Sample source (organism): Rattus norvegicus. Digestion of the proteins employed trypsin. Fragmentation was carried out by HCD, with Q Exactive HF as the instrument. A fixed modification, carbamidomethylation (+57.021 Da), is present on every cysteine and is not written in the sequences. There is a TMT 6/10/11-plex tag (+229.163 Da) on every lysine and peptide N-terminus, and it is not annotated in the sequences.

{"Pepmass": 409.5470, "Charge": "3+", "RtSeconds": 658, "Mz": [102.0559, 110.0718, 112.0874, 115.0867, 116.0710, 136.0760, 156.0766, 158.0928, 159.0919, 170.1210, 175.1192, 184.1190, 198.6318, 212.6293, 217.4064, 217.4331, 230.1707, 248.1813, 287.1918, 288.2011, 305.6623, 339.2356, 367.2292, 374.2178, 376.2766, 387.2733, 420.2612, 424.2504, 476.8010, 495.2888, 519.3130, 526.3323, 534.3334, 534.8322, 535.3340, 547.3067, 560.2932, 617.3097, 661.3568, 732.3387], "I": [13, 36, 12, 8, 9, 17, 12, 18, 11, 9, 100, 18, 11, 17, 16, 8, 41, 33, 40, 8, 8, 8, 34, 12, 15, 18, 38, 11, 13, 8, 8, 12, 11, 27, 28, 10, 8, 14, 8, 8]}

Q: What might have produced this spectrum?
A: HGADGWQAR, probability 0.99

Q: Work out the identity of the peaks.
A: 175.12 y(1), 374.22 y(3), 560.29 y(4), 617.31 y(5), 732.34 y(6), 367.23 b(1), 184.12 b(1)++, 424.25 b(2), 212.63 b(2)++, 495.29 b(3), 305.66 b(4)++, 158.09 y(1)-NH3, 339.24 a(1), 110.07 imm. H, 112.09 imm. R-NH3, 159.09 imm. W, 230.17 tag ion

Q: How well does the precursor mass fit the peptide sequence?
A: Using the theoretical m/z of 409.5458, one obtains an error of +3.0 ppm.

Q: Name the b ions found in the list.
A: b1, b2, b3 and b4.

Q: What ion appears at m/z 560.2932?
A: Assignment for m/z 560.2932: y(4), i.e. the last 4 residues (WQAR), charge 1+.